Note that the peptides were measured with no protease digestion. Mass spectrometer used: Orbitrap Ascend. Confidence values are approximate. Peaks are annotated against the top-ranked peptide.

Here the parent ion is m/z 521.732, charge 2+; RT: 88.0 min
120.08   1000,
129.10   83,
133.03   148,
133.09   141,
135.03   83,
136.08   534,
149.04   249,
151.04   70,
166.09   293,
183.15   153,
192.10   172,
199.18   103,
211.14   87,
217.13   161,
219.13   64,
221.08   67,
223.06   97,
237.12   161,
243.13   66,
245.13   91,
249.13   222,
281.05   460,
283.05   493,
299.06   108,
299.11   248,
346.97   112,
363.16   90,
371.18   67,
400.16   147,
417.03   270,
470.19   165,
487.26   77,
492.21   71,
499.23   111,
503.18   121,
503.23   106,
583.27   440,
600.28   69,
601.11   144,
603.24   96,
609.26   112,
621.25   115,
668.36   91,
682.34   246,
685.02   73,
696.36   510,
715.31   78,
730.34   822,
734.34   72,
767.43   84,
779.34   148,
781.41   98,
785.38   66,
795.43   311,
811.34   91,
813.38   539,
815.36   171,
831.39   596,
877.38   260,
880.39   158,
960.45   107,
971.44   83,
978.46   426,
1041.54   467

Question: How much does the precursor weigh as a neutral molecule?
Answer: The expression (m/z − 1.00728) × 2 evaluates to 1041.449 Da.

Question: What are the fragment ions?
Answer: y1 +F = 166.09, b2 +FP = 245.13, b4 +IE = 487.26, b7 +AGD = 730.34, b8 +M(+15.99) = 877.38, y2-CH4SO = 249.13, y5-CH4SO = 492.21, y6-CH4SO = 621.25, y7-CH4SO = 734.34, y8-CH4SO = 831.39, b8-CH4SO = 813.38, a2 = 217.13, PIEAGD internal = 583.27, imm(F) = 120.08

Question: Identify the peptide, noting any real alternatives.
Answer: FPIEAGDM(+15.99)F
How sure: 98%

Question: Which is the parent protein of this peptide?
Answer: PDZ and LIM domain protein 5 (PDLIM5, Q96HC4), residues 543 to 551.

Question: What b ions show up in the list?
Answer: b2, b4, b7 and b8.

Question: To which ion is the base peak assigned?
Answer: The m/z 120.08 peak is imm(F), meaning the immonium ion of phenylalanine.